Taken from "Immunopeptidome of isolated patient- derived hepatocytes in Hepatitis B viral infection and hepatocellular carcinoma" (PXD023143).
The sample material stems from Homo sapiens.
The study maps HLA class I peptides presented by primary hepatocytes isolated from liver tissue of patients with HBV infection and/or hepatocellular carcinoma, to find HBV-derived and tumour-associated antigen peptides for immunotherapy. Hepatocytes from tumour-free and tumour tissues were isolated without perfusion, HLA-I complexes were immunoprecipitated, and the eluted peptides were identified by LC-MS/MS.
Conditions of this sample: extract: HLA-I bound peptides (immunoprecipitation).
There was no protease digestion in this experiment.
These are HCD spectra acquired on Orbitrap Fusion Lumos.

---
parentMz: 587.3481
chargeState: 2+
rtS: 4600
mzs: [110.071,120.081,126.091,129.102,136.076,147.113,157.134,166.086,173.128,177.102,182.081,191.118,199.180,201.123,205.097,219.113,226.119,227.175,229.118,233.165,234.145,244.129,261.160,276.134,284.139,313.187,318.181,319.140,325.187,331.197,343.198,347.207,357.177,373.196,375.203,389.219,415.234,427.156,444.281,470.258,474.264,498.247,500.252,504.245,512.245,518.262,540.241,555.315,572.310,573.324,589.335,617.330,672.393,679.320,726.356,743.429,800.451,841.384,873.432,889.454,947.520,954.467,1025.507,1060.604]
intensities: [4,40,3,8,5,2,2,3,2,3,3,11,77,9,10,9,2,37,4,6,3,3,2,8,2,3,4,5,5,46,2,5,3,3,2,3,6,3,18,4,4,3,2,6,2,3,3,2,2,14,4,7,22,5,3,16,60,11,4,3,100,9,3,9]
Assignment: LLFGAVELPSK
Certainty: confident, 99%
PTMs: none
Calculated monoisotopic mass: 1172.6805 Da
Error: +1.0 ppm
Intensity explained: 77%
Bonds covered: 10 of 10
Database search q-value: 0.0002
Species: Homo sapiens
Precursor neutral mass: 1172.682 Da
Stretches of unproven order: none
Annotation: 947.520 y9 | 199.180 a2 | 800.451 y8 | 331.197 y3 | 120.081 imm. F | 227.175 b2 | 672.393 y6 | 444.281 y4 | 743.429 y7 | 573.324 y5 | 205.097 internal FG | 1060.604 y10 | 201.123 internal VE-CO | 276.134 internal FGA | 129.102 y1-H2O | 233.165 internal LF-CO | 229.118 internal VE | 474.264 y9++ | 318.181 internal LFG | 313.187 y3-H2O | 357.177 internal GAVE | 234.145 y2 | 389.219 internal LFGA | 177.102 internal FG-CO | 555.315 y5-H2O | 375.203 internal FGAV | 261.160 internal LF | 147.113 y1